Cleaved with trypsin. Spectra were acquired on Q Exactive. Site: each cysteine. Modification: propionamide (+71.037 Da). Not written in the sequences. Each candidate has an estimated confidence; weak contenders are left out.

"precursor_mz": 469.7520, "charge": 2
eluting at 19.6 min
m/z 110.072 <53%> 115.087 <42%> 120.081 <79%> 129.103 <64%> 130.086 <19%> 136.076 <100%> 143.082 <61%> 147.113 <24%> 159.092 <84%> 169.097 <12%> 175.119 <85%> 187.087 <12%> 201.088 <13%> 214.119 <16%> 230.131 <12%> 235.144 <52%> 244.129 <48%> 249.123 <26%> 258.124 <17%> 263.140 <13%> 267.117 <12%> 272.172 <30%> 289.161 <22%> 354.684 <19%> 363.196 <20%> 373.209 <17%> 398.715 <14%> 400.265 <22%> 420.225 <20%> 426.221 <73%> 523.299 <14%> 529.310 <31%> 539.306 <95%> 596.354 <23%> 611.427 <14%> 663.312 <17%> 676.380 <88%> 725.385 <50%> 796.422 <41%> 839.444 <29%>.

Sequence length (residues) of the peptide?
It contains 8 residues.

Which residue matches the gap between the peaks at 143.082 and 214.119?
The gap equals 71.037 and corresponds to alanine (A), which has a residue mass of 71.037.

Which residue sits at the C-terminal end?
The residue is arginine (R).

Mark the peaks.
175.119 y1+ +R; 289.161 y2+ +N; 426.221 y3+ +H; 539.306 y4+ +L; 725.385 y5+ +W; 363.196 y5++; 796.422 y6+ +A; 398.715 y6++; 143.082 b2+ +AA; 214.119 b3+ +A; 354.684 y5-NH3++; 115.087 a2+; 230.131 int(AW-CO); 258.124 int(AW); 110.072 imm H; 159.092 imm W

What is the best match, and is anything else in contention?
{"AAAWLHNR": "99%"}
Probably mixed in: VYFEKPR (2+, m/z 469.76): 263.140 b2+; 272.172 y2+; 400.265 y3+; 529.310 y4+; 676.380 y5+; 839.444 y6+